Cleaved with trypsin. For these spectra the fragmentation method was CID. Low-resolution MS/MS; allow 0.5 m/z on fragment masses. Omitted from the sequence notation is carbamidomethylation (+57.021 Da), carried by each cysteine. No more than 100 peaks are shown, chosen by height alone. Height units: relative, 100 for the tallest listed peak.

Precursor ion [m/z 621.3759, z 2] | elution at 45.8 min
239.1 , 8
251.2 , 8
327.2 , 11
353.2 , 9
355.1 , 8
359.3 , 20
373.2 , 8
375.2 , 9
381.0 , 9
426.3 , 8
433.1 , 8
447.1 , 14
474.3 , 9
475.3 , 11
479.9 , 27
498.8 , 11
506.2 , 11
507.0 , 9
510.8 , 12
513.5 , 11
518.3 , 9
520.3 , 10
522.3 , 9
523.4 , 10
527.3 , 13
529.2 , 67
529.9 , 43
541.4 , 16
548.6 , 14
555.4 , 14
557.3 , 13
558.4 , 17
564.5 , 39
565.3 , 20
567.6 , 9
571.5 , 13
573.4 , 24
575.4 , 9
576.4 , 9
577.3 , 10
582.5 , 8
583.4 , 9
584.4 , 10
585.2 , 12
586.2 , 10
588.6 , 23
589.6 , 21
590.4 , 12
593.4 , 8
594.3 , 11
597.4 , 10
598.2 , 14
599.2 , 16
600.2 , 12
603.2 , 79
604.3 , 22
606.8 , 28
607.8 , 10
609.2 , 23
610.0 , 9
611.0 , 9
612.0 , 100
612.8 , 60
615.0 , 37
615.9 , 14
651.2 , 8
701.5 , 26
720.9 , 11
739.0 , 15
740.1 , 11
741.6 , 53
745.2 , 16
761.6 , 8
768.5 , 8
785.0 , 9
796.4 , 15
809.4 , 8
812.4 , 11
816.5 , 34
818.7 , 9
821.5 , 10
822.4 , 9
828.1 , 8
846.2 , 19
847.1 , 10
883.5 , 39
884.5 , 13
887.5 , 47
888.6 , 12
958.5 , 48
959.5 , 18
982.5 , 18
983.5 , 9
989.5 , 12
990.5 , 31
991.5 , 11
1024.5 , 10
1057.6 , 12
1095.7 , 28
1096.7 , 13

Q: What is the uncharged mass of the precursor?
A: Subtract 1.00728 from the m/z and multiply the result by 2: 1240.737 Da.

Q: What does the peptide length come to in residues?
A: 12 amino acid residues.

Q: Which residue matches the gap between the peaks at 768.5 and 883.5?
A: The observed gap, 115.0, agrees with the residue mass of aspartate (D), 115.0.

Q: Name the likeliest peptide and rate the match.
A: IAVAADKVDVLK (confident)

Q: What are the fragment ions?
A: 359.3 (y3 +VLK) | 474.3 (y4 +D) | 573.4 (y5 +V) | 701.5 (y6 +K) | 816.5 (y7 +D) | 887.5 (y8 +A) | 958.5 (y9 +A) | 1057.6 (y10 +V) | 529.2 (y10++) | 426.3 (b5) | 541.4 (b6 +D) | 768.5 (b8 +KV) | 883.5 (b9 +D) | 982.5 (b10 +V) | 1095.7 (b11 +L) | 555.4 (y5-H2O) | 612.0 (p-H2O++) | 884.5 (b9 13C) | 888.6 (y8 13C) | 959.5 (y9 13C) | 983.5 (b10 13C) | 1096.7 (b11 13C)